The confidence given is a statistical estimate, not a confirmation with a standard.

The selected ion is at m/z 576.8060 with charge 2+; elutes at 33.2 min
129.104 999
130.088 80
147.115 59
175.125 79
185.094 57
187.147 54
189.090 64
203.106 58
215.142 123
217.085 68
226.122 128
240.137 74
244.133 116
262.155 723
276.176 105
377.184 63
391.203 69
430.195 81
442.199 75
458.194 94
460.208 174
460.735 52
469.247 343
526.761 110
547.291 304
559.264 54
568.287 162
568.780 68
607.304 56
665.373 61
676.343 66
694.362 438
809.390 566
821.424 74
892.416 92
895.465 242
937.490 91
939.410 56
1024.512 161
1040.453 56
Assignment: KETETIFER
Confidence in the match: strong, 90%
Runners-up: none
Modified residues: none | Monoisotopic mass: 1151.5823 Da | Error: +13.2 ppm | Matched intensity: 16% | Backbone bonds with an ion: 3 of 8 | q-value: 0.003 | From protein: Glycosyl transferase family 1 (CKN69_01955, A0A2R7ZYX0) | Observed mass: 1151.597 Da | Order not shown by the fragments: T3-E4, T5-R9
Fragment assignments: 240.137 [b2-H2O], 547.291 [y4-NH3], 568.287 [prec-NH3^2], 665.373 [y5], 895.465 [y7], 1024.512 [y8]

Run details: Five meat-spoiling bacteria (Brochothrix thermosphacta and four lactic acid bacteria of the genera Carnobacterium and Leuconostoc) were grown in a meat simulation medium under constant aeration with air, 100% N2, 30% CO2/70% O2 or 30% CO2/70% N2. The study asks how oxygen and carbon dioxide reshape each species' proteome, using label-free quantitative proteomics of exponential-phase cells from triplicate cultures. The sample: material: bacterial cells; medium: meat simulation medium; time: exponential growth phase. Peptides were generated by digestion with trypsin. MS/MS on Q Exactive HF-X, fragmentation by HCD.